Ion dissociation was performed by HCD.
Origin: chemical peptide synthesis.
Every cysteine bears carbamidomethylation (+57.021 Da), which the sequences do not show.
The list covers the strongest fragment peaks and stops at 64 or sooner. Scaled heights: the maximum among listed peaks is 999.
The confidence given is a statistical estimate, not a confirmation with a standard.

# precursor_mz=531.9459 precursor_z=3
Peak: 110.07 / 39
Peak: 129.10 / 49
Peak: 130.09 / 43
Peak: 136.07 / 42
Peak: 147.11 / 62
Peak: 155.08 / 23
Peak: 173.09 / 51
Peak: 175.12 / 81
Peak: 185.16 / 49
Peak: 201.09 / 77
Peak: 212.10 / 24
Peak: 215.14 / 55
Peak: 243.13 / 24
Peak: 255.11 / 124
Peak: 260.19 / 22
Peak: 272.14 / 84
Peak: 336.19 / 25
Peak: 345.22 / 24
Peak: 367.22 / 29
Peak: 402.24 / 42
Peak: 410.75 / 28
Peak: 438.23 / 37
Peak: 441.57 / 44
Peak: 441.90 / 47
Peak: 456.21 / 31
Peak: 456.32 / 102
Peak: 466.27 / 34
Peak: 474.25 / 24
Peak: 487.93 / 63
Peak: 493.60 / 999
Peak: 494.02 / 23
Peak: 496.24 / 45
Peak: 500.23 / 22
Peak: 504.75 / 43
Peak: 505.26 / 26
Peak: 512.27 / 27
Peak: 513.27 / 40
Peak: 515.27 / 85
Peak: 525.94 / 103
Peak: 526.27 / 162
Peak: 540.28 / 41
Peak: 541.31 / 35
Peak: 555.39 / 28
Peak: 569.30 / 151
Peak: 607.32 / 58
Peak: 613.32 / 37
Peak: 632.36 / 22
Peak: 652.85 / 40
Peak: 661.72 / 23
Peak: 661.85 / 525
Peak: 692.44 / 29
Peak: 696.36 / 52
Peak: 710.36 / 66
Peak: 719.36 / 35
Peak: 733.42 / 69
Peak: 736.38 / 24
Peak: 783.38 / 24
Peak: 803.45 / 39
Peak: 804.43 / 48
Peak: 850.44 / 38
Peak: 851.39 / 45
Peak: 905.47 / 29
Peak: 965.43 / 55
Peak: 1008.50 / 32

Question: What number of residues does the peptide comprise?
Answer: A total of 13 residues.

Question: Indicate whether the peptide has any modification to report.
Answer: No, there is none to report.

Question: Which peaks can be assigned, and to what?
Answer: y1 = 175.12, y4 = 515.27, y5++ = 336.19, y8++ = 513.27, y10++ = 613.32, y11++ = 661.85, y11+++ = 441.57, y12+++ = 493.60, b2 = 272.14, b4 = 456.21, b5 = 569.30, b9++ = 540.28, b12++ = 710.36, y6-NH3 = 783.38, y8-NH3 = 1008.50, y8-NH3++ = 504.75, y11-H2O++ = 652.85, b2-NH3 = 255.11, a5 = 541.31, precursor-H2O+++ = 525.94, precursor-NH3+++ = 526.27, y11+++ iso1 = 441.90

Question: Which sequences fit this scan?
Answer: DRPSLPQERPGWR
Confidence: firm, 99%
Other possibilities: none